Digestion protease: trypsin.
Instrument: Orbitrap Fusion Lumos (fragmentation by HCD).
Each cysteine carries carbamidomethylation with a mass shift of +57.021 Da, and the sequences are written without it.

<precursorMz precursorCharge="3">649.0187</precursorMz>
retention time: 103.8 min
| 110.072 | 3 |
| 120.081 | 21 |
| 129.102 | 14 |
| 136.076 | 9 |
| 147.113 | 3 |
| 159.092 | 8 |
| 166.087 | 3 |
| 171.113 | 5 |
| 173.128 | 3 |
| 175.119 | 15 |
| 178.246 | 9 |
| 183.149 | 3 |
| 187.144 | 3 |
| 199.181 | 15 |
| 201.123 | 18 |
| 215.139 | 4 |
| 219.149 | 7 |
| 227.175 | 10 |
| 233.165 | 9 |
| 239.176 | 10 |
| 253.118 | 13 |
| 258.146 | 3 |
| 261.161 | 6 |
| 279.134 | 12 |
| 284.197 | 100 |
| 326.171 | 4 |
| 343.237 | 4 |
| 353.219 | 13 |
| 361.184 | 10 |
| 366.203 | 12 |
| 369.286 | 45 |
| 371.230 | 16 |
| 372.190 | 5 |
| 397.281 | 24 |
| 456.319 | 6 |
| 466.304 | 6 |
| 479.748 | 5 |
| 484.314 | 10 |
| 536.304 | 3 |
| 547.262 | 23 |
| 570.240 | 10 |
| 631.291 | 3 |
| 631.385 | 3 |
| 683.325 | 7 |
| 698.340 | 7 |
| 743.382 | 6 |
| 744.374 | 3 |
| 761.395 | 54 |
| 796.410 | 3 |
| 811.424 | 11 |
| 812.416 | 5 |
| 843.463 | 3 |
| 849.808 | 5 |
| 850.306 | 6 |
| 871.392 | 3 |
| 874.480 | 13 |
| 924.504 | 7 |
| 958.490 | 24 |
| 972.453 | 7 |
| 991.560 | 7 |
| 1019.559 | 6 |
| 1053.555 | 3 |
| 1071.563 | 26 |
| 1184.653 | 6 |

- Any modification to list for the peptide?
  No, none.

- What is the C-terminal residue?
  Arginine, R.

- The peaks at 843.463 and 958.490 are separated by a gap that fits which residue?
  The separation is 115.027, consistent with aspartate (D) at residue mass 115.027.

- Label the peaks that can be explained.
  120.08 [imm(F)], 159.09 [imm(W)], 175.12 [y1], 233.17 [a2], 261.16 [b2], 326.17 [internal PLD], 361.18 [y3], 479.75 [b8 2+], 547.26 [y4], 570.24 [internal PLDED], 683.33 [internal PLDEDL], 743.38 [y6-H2O], 744.37 [y6-NH3], 761.40 [y6], 843.46 [b7], 874.48 [y7], 958.49 [b8], 1053.56 [b9-H2O], 1184.65 [b10]

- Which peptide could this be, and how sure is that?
  FIKPLDEDLILTWADR
Reliability: 99%
Could also be: nothing close

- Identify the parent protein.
  1-deoxy-D-xylulose-5-phosphate synthase (dxs, Q2RIB9), residues 535 to 550 (not unique: other genes encoding it, 3).

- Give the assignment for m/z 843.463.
  m/z 843.463 represents b7, namely the first 7 residues (FIKPLDE), charge 1+.

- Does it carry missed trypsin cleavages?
  None present.